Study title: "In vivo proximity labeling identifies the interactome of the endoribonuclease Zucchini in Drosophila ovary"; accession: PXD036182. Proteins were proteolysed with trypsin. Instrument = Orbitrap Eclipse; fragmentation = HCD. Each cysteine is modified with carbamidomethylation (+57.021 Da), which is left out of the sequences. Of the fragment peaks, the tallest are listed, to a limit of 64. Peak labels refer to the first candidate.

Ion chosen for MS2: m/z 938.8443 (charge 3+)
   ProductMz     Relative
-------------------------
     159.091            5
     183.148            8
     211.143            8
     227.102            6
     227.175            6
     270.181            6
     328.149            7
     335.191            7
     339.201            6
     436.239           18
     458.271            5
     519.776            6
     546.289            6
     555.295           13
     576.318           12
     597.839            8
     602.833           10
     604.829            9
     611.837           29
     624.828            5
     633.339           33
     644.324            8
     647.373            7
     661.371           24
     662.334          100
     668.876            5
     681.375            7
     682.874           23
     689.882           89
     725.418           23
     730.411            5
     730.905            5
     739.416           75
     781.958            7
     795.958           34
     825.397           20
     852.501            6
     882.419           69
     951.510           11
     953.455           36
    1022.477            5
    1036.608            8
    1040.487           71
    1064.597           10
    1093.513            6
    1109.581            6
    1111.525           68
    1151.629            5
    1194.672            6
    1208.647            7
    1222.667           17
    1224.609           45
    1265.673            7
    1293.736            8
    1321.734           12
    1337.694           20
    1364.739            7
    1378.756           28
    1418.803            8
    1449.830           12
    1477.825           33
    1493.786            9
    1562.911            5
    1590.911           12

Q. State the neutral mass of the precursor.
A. (m/z − 1.00728) × 3 = 2813.511 Da.

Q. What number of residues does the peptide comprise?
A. A total of 27 residues.

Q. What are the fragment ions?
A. imm(W) (159.091), a2 (183.148), b2 (211.143), internal PE (227.102), internal IL (227.175), internal GVI (270.181), internal PET (328.149), y3 (335.191), internal PLQ (339.201), y4 (436.239), b10^2+ (576.318), b11-H2O^2+ (602.833), b11^2+ (611.837), y6-H2O (644.324), b12^2+ (661.371), y6 (662.334), b13-NH3^2+ (681.375), b13^2+ (689.882), b14-H2O^2+ (730.411), b14-NH3^2+ (730.905), b14^2+ (739.416), b15^2+ (795.958), y7 (825.397), b16^2+ (852.501), y8 (882.419), y9 (953.455), y10-H2O (1022.477), a9 (1036.608), y10 (1040.487), b9 (1064.597), y11-H2O (1093.513), y11 (1111.525), b10 (1151.629), a11 (1194.672), b11 (1222.667), y12 (1224.609), a12 (1293.736), b12 (1321.734), y13 (1337.694), b13 (1378.756), a14 (1449.830), b14 (1477.825), y15 (1493.786), a15 (1562.911), b15 (1590.911)

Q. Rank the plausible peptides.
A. IPLQWRNGVSAVGVILASAGYPETSTK
Estimated confidence: firm

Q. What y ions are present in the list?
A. y3, y4, y6, y7, y8, y9, y10, y11, y12, y13 and y15.